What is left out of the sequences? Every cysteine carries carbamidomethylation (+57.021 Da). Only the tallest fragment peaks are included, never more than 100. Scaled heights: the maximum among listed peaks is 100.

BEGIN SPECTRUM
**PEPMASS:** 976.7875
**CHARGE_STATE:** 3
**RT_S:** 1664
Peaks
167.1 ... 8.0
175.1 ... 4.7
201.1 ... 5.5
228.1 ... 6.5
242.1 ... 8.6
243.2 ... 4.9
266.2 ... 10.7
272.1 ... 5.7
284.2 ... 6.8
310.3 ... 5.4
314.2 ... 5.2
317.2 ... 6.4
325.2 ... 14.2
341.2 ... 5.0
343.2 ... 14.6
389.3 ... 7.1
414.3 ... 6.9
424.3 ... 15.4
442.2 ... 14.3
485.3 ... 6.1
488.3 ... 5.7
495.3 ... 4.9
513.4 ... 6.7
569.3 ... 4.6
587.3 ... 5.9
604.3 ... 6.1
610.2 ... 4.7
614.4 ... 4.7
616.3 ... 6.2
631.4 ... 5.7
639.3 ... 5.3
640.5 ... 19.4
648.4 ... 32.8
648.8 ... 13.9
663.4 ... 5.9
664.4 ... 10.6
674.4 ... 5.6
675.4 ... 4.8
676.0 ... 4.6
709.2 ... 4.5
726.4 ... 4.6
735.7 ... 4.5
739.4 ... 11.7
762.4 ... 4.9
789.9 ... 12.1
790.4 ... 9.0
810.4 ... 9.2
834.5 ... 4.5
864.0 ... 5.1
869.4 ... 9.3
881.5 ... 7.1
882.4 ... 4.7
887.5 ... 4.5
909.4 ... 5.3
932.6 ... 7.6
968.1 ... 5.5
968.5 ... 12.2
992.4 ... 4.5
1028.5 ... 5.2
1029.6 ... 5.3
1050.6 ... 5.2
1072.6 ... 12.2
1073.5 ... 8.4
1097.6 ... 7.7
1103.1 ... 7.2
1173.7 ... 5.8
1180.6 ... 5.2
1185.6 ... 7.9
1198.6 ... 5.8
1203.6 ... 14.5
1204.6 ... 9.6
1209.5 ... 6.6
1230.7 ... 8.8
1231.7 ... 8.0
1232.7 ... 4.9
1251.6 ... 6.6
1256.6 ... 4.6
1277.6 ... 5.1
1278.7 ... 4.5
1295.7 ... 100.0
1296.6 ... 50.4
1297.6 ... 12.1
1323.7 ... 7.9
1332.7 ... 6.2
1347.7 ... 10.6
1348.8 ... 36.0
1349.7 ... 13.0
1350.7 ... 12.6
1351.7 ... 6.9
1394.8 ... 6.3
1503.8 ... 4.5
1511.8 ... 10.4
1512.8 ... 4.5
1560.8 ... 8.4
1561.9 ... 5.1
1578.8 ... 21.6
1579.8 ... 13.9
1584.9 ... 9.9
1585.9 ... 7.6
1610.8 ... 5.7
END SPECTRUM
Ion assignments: 739.4 = y7; 810.4 = y8 +A; 881.5 = y9 +A; 968.5 = y10 +S; 1097.6 = y11 +E; 1198.6 = y12 +T; 1295.7 = y13 +P; 648.4 = y13 2+; 1394.8 = y14 +V; 1578.8 = y16 +PS; 789.9 = y16 2+; 201.1 = b2 +EA; 272.1 = b3 +A; 343.2 = b4 +A; 442.2 = b5 +V; 513.4 = b6 +A; 887.5 = b10; 1072.6 = b12 +GQ; 1203.6 = b13 +M; 1560.8 = y16-H2O; 325.2 = b4-H2O; 424.3 = b5-H2O; 495.3 = b6-H2O; 869.4 = b10-H2O; 1185.6 = b13-H2O; 1332.7 = b14-H2O; 414.3 = a5; 614.4 = a7; 882.4 = y9 isotope; 1073.5 = b12 isotope; 1204.6 = b13 isotope; 1296.6 = y13 isotope; 1561.9 = y16-H2O isotope; 1579.8 = y16 isotope
Candidate: EAAAVAESSAGQMFPSVPTESAASTESTSK, probability 99%
PTMs: none
Calculated mass: 2927.3342 Da
Protein's organism: Nitrosopumilus maritimus
Neutral mass: 2927.341 Da
Stretches of unproven order: E1-A2, E7-A10, G11-Q12, P15-S16, S24-K30

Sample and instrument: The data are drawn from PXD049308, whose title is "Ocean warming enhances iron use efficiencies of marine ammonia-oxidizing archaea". Species of origin: Nitrosopumilus maritimus SCM1. Recorded for this sample: strain: SCM1; material: whole cells; medium: trace metal clean medium with 1 mM ammonia. Digestion: trypsin. Instrument for these spectra: Orbitrap Fusion. MS2 resolution: low (0.5 m/z tolerance).